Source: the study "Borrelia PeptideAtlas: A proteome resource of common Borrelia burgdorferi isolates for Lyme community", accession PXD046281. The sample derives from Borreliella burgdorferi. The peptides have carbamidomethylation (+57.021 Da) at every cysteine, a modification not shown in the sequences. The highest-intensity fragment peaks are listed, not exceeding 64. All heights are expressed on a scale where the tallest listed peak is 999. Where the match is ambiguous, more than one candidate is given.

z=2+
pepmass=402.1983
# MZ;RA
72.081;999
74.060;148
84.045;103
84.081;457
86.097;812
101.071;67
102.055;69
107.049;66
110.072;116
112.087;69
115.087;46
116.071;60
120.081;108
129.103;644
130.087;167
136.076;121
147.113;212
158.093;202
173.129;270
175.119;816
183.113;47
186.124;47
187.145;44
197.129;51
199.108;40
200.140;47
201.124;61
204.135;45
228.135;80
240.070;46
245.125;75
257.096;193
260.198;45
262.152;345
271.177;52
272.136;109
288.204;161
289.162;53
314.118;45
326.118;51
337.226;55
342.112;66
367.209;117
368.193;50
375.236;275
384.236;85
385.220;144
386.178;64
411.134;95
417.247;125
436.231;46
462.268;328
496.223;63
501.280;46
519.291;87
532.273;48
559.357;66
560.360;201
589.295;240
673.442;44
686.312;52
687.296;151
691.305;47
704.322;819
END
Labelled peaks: 72.081 [imm V], 84.045 [imm E-H2O], 86.097 [imm L/I], 102.055 [imm E], 112.087 [imm R-NH3], 158.093 [y1-NH3], 175.119 [y1], 271.177 [y2-NH3], 288.204 [y2], 417.247 [y3], 532.273 [y4], 589.295 [y5], 686.312 [y6-H2O], 687.296 [y6-NH3], 704.322 [y6]
Peptide call: VN[Deamidated]GDEIR
Confidence: confident, 99%
Next best: none
Modifications: deamidation on N2
Molecular formula: C32H54N10O14
Monoisotopic mass: 802.3821 Da
Precursor mass error: -0.1 ppm
Matched intensity: 45%
Residues whose order the peaks leave open: none